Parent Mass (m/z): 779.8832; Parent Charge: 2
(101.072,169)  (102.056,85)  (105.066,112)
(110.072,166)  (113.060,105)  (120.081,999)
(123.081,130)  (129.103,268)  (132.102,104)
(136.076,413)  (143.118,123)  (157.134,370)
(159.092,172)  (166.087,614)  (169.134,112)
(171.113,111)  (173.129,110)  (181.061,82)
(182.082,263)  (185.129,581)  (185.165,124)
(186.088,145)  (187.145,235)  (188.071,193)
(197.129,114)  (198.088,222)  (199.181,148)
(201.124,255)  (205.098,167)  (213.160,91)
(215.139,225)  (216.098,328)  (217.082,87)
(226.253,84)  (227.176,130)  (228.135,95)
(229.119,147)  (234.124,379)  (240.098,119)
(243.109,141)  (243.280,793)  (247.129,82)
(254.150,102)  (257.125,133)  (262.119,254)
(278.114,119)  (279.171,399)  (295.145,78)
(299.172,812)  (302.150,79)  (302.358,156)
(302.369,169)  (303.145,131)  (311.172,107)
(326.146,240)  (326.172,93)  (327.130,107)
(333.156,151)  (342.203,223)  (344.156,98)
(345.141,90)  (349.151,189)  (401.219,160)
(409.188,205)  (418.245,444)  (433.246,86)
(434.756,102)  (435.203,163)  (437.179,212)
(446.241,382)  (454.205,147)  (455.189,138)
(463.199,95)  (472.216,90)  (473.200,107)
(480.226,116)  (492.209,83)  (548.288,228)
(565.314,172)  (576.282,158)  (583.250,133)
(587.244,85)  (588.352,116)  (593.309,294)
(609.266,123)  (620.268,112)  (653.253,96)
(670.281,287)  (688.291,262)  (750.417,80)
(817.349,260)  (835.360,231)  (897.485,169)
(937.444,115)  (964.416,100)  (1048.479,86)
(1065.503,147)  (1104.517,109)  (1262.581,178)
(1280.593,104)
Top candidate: LANFFSEQQNTIF
How sure: 99%
Modified residues: none
Calculated monoisotopic mass: 1557.7464 Da
Mass error: +3.5 ppm
Organism: Legionella pneumophila
Neutral mass: 1557.752 Da
Termini: one end was not made by the enzyme
Matched peaks: 166.087 [y(1)] | 279.171 [y(2)] | 185.129 [b(2)] | 299.172 [b(3)] | 446.241 [b(4)] | 593.309 [b(5)] | 937.444 [b(8)] | 1065.503 [b(9)] | 1280.593 [b(11)] | 576.282 [b(5)-17] | 1048.479 [b(9)-17] | 1262.581 [b(11)-18] | 157.134 [a(2)] | 418.245 [a(4)] | 565.314 [a(5)] | 326.146 [internal QNT-18] | 327.130 [internal SEQ-18] | 333.156 [internal ANF] | 344.156 [internal QNT] | 345.141 [internal SEQ] | 409.188 [internal NFF] | 472.216 [internal QQNT] | 473.200 [internal SEQQ] | 480.226 [internal ANFF] | 492.209 [internal FSEQ] | 101.072 [Q immonium] | 102.056 [E immonium] | 120.081 [F immonium]

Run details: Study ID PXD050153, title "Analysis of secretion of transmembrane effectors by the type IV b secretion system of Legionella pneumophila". Organism(s): Legionella pneumophila. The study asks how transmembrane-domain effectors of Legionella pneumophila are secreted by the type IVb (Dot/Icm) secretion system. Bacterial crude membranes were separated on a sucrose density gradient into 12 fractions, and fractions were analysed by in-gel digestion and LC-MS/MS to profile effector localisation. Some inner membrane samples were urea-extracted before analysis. Enzymatic digestion was performed using trypsin. Fragmentation by HCD; spectra measured on Q Exactive.